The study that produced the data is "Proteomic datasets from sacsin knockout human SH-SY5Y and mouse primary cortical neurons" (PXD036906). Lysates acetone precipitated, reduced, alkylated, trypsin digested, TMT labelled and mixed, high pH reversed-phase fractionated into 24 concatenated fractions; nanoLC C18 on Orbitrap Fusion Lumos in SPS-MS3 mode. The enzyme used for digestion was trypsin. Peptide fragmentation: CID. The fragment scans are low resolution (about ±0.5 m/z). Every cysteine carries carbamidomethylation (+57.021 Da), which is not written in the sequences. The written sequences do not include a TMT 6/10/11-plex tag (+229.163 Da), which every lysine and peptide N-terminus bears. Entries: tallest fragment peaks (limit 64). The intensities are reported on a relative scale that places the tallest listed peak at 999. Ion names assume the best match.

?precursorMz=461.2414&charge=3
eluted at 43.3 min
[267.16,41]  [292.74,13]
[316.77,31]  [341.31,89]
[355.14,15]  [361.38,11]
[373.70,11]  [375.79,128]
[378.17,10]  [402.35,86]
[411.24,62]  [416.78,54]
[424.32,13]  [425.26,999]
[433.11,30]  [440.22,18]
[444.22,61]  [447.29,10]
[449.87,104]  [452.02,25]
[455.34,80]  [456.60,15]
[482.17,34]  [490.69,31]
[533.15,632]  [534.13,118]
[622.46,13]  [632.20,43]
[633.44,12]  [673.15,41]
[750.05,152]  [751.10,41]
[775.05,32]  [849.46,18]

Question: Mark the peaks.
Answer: y3 +NIR = 402.35, y4 +M = 533.15, y4 2+ = 267.16, y5 +V = 632.20, y5 2+ = 316.77, b4 = 750.05, b4 2+ = 375.79, b5 2+ +V = 425.26, b6 2+ +M = 490.69, precursor-H2O 3+ = 455.34, y4 isotope = 534.13, b4 isotope = 751.10

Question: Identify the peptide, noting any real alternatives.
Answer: YENNVMNIR
Probability: 0.99

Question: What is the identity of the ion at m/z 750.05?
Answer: At m/z 750.05 the ion is b4, which denotes the first 4 residues (YENN), charge 1+.

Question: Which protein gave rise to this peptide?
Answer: Protein phosphatase 3 catalytic subunit alpha (Ppp3ca, P63328), residues 324 to 332 (shared; other genes: 2).

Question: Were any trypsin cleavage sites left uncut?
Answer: Zero missed sites.

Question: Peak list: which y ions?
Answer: y3, y4 and y5.